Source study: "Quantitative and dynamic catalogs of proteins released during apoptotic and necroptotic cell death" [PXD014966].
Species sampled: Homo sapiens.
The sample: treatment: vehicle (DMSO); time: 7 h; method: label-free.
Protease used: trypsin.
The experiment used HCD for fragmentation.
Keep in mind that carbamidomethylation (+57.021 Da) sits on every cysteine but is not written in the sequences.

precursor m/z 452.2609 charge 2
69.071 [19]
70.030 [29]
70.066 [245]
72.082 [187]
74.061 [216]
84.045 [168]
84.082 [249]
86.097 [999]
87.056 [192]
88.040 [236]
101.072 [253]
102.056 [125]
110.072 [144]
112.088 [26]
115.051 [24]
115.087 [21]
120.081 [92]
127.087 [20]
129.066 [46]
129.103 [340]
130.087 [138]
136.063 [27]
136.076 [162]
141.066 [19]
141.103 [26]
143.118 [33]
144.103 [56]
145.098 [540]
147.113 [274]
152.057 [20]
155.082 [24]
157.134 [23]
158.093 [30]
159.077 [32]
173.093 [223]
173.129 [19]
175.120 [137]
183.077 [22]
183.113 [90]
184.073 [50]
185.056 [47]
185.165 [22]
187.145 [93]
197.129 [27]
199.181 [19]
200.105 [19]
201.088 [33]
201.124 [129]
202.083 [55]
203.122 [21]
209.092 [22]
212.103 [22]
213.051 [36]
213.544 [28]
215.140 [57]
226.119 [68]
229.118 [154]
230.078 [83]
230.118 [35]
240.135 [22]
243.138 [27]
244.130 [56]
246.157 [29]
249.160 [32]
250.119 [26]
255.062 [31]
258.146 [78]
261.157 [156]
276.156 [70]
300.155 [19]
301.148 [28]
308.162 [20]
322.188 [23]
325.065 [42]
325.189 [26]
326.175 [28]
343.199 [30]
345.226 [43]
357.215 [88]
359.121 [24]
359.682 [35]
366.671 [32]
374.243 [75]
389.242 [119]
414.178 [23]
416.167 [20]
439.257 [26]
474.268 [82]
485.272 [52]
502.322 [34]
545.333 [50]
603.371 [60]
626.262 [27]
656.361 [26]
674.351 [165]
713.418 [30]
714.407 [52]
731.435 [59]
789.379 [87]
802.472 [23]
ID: TAQTILEK (secure)
Mods: none
Calculated monoisotopic mass: 902.5073 Da
From protein: Ribonuclease H2 subunit A (RNASEH2A, O75792)
Measured neutral mass: 902.507 Da
Peaks accounted for: {"a1+": 74.06, "imm(E-H2O)": 84.05, "imm(K-NH3)": 84.08, "imm(L/I)": 86.10, "imm(Q)": 101.07, "imm(E)": 102.06, "y1-H2O+": 129.10, "y1-NH3+": 130.09, "a2+": 145.10, "y1+": 147.11, "b2-H2O+": 155.08, "b2+": 173.09, "y2-H2O+": 258.15, "y2+": 276.16, "b3+": 301.15, "internal QTI-H2O": 325.19, "internal QTI": 343.20, "y6-H2O++": 357.22, "y3+": 389.24, "y4+": 502.32, "y5+": 603.37, "y6-H2O+": 713.42, "y6-NH3+": 714.41, "y6+": 731.44, "y7+": 802.47}
Further peaks fit a co-eluting peptide: LDAEEVAR [z=2] - y1+ 175.12, b2+ 229.12, y2+ 246.16, b3+ 300.16, y3+ 345.23, y4+ 474.27, y6+ 674.35, y7+ 789.38